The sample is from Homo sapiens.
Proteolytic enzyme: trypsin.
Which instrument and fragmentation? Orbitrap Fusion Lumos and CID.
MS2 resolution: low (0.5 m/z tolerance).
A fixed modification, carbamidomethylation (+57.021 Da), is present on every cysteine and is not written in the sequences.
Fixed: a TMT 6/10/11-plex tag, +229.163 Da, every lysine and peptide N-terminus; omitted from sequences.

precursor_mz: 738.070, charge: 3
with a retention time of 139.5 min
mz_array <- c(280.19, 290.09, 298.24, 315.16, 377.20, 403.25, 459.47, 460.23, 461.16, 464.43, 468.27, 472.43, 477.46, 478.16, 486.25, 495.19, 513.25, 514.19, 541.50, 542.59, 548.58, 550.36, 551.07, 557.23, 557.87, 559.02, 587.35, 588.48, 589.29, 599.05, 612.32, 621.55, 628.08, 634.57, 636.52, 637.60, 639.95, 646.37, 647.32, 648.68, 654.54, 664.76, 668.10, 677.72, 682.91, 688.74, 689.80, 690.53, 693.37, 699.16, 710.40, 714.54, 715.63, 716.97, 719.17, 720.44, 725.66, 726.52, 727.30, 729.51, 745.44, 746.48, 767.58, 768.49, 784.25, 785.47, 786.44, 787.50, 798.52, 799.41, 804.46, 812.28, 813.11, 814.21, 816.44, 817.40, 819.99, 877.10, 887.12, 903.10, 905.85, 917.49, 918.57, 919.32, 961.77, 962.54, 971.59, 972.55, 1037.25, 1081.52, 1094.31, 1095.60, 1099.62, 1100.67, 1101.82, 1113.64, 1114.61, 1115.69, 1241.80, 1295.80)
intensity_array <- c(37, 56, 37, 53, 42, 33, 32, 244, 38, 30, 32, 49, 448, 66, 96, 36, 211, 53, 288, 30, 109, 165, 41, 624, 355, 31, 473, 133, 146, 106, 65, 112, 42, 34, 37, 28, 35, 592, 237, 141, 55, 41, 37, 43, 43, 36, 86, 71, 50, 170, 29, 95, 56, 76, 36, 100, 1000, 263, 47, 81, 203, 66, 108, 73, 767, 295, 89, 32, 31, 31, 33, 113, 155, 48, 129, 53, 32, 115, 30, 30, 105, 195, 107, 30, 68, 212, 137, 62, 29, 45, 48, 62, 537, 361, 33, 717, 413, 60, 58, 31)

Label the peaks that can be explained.
725.66,b11-H2O²⁺
784.25,b12²⁺
1113.64,y11
557.23,y11²⁺
646.37,y6
1099.62,b7
587.35,b3
1114.61,y11 13C
1100.67,b7 13C
460.23,y4
647.32,y6 13C
745.44,y7
917.49,y9
699.16,b10²⁺
550.36,b7²⁺
589.29,y5
648.68,b9²⁺
971.59,b6
588.48,b3 13C
816.44,y8
877.10,b14²⁺
621.55,y12²⁺
599.05,b8²⁺
905.85,b15²⁺
486.25,b6²⁺
714.54,y13²⁺
689.80,b10-H2O²⁺
746.48,y7 13C
972.55,b6 13C
1095.60,y11-H2O
290.09,y2
817.40,y8 13C
377.20,b1
461.16,y4 13C
403.25,y3
799.41,y8-NH3
1295.80,b9

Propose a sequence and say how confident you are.
- FPLPTWQPVTAVGEGLDR, very high, 99%

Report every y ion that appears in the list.
y2, y3, y4, y5, y6, y7, y8, y9, y11, y12 and y13.

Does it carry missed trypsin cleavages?
None were missed.

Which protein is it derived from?
Adenine nucleotide translocase lysine N-methyltransferase (ANTKMT, Q9BQD7), residues 176 to 193.

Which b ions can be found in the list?
b1, b3, b6, b7, b8, b9, b10, b12, b14 and b15.